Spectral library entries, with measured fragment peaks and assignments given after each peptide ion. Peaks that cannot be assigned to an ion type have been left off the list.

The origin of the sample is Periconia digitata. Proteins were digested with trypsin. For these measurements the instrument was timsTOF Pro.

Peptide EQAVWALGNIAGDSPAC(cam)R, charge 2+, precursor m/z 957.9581
m/z = 311.129; ab = 1; annotation = b3-H2O
m/z = 329.141; ab = 2; annotation = b3
m/z = 428.211; ab = 3; annotation = b4
m/z = 503.235; ab = 3; annotation = y4
m/z = 590.270; ab = 6; annotation = y5
m/z = 596.283; ab = 2; annotation = b5-H2O
m/z = 614.284; ab = 6; annotation = b5
m/z = 667.313; ab = 2; annotation = b6-H2O
m/z = 685.329; ab = 10; annotation = b6
m/z = 705.294; ab = 2; annotation = y6
m/z = 762.316; ab = 8; annotation = y7
m/z = 770.413; ab = 2; annotation = a7
m/z = 798.408; ab = 9; annotation = b7
m/z = 829.401; ab = 1; annotation = y16(2+)
m/z = 833.356; ab = 17; annotation = y8
m/z = 855.424; ab = 3; annotation = b8
m/z = 946.441; ab = 7; annotation = y9
m/z = 969.481; ab = 2; annotation = b9
m/z = 1065.533; ab = 1; annotation = b10-NH3
m/z = 1082.553; ab = 3; annotation = b10
m/z = 1117.500; ab = 21; annotation = y11
m/z = 1153.612; ab = 1; annotation = b11
m/z = 1230.581; ab = 7; annotation = y12
m/z = 1301.629; ab = 5; annotation = y13
m/z = 1487.702; ab = 8; annotation = y14
m/z = 1914.897; ab = 100; annotation = prec
How sure: very high

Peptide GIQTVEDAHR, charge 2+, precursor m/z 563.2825
m/z = 400.214; ab = 8; annotation = b4
m/z = 469.223; ab = 31; annotation = y8-H2O(2+)
m/z = 478.227; ab = 6; annotation = y8(2+)
m/z = 498.227; ab = 4; annotation = y4
m/z = 534.767; ab = 6; annotation = y9(2+)
m/z = 554.286; ab = 12; annotation = prec-H2O(2+)
m/z = 627.285; ab = 33; annotation = y5
m/z = 726.352; ab = 23; annotation = y6
m/z = 809.372; ab = 7; annotation = y7-H2O
m/z = 827.391; ab = 100; annotation = y7
m/z = 937.457; ab = 8; annotation = y8-H2O
m/z = 938.430; ab = 18; annotation = y8-NH3
m/z = 955.454; ab = 42; annotation = y8
How sure: very high

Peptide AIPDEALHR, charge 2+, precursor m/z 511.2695
m/z = 313.175; ab = 1; annotation = y5(2+)
m/z = 410.207; ab = 1; annotation = y7-H2O(2+)
m/z = 425.253; ab = 2; annotation = y3
m/z = 496.293; ab = 4; annotation = y4
m/z = 607.328; ab = 2; annotation = y5-H2O
m/z = 625.336; ab = 9; annotation = y5
m/z = 663.302; ab = 2; annotation = PDEALH internal
m/z = 740.361; ab = 23; annotation = y6
m/z = 820.389; ab = 2; annotation = y7-NH3
m/z = 837.415; ab = 100; annotation = y7
How sure: very high

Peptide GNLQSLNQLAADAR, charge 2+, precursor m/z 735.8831
m/z = 361.183; ab = 10; annotation = y3
m/z = 395.203; ab = 5; annotation = b4-H2O
m/z = 413.209; ab = 6; annotation = b4
m/z = 432.218; ab = 11; annotation = y4
m/z = 503.252; ab = 26; annotation = y5
m/z = 593.805; ab = 6; annotation = y11(2+)
m/z = 596.303; ab = 8; annotation = b6-NH3
m/z = 613.327; ab = 11; annotation = b6
m/z = 616.336; ab = 41; annotation = y6
m/z = 710.343; ab = 5; annotation = b7-NH3
m/z = 726.870; ab = 13; annotation = prec-H2O(2+)
m/z = 727.371; ab = 24; annotation = b7
m/z = 744.392; ab = 41; annotation = y7
m/z = 838.404; ab = 10; annotation = b8-NH3
m/z = 855.428; ab = 10; annotation = b8
m/z = 858.437; ab = 86; annotation = y8
m/z = 951.493; ab = 14; annotation = b9-NH3
m/z = 971.522; ab = 47; annotation = y9
m/z = 1041.537; ab = 6; annotation = y10-NH3
m/z = 1058.554; ab = 100; annotation = y10
m/z = 1168.609; ab = 19; annotation = y11-H2O
m/z = 1169.593; ab = 12; annotation = y11-NH3
m/z = 1186.611; ab = 32; annotation = y11
m/z = 1282.666; ab = 16; annotation = y12-NH3
m/z = 1470.753; ab = 70; annotation = prec
How sure: very high